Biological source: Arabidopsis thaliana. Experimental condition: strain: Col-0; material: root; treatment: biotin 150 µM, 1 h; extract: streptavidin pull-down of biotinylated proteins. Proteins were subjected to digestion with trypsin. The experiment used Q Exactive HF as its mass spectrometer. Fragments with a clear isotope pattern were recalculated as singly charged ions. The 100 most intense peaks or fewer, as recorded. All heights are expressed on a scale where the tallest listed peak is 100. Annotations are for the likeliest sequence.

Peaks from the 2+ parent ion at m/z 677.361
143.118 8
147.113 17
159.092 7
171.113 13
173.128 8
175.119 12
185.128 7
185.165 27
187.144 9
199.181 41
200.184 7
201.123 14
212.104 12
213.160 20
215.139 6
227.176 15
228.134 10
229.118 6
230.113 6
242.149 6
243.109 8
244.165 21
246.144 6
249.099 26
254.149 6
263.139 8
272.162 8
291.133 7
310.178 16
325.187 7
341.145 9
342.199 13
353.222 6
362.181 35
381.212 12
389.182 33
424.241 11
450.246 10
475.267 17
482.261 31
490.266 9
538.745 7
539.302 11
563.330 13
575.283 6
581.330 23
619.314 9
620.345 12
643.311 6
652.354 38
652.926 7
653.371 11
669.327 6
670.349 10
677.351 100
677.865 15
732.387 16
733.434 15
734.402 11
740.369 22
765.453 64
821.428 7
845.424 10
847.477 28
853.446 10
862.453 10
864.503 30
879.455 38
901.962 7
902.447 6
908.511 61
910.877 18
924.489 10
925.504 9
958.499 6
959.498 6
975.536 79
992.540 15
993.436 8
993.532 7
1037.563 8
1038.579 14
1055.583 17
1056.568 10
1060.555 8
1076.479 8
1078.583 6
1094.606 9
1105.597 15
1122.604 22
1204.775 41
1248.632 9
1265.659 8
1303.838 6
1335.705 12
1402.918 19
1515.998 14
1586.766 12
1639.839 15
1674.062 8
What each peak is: 175.119 y1 +R, 490.266 y4 +TVD, 732.387 y6 +LE, 879.455 y7 +F, 992.540 y8 +L, 249.099 b2 +[-17.0265]-QH, 362.181 b3 +L, 475.267 b4 +L
Best hit: [-17.0265]-QHLLFLETVDR
Reliability: 0.90
Not ruled out: none found
Chemical formula: C62H96N16O18 | Theoretical neutral mass: 1352.7089 Da | Bonds covered: 6 of 10 | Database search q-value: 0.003 | Residues whose order the peaks leave open: Q1-H2, L6-E7, T8-D10